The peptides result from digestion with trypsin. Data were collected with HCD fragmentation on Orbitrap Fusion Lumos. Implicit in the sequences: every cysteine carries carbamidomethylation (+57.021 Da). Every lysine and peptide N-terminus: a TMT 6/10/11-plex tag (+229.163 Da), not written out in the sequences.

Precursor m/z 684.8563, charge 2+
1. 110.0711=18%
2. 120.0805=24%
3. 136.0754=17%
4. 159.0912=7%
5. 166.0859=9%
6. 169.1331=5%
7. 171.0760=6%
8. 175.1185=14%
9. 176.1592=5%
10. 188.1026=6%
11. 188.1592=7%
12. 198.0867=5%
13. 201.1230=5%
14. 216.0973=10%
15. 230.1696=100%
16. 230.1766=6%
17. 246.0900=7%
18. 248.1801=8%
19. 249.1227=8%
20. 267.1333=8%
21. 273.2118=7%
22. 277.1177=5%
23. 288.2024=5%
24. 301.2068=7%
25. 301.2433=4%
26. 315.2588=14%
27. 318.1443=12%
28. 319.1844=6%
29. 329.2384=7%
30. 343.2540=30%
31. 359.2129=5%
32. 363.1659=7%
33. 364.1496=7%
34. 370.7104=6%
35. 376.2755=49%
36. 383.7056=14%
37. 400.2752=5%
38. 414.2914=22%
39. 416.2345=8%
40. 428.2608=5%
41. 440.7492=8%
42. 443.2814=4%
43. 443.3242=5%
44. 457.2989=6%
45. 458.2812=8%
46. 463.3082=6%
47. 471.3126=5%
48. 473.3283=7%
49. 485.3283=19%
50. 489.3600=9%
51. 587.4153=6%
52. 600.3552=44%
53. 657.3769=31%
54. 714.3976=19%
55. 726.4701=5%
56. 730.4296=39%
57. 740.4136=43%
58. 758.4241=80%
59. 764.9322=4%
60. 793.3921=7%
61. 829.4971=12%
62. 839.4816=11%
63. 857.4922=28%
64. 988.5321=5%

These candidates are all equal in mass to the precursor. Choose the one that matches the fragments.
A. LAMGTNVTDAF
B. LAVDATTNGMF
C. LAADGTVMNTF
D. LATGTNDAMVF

Final answer: C, LAADGTVMNTF. Matching b and y ions: 3 for A, 3 for B, 10 for C and 3 for D.

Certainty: confident
Fragment ions: 120.0805 [Imm-F] | 166.0859 [y(1)] | 188.1026 [int. NT-CO] | 198.0867 [int. NT-H2O] | 201.1230 [int. TV] | 216.0973 [int. NT] | 230.1696 [cleaved tag] | 246.0900 [int. MN] | 249.1227 [y(2)-H2O] | 267.1333 [y(2)] | 315.2588 [a(1)] | 343.2540 [b(1)] | 363.1659 [y(3)-H2O] | 364.1496 [y(3)-NH3] | 414.2914 [b(2)] | 485.3283 [b(3)] | 600.3552 [b(4)] | 657.3769 [b(5)] | 730.4296 [a(6)] | 740.4136 [b(6)-H2O] | 758.4241 [b(6)] | 829.4971 [a(7)] | 839.4816 [b(7)-H2O] | 857.4922 [b(7)] | 988.5321 [b(8)]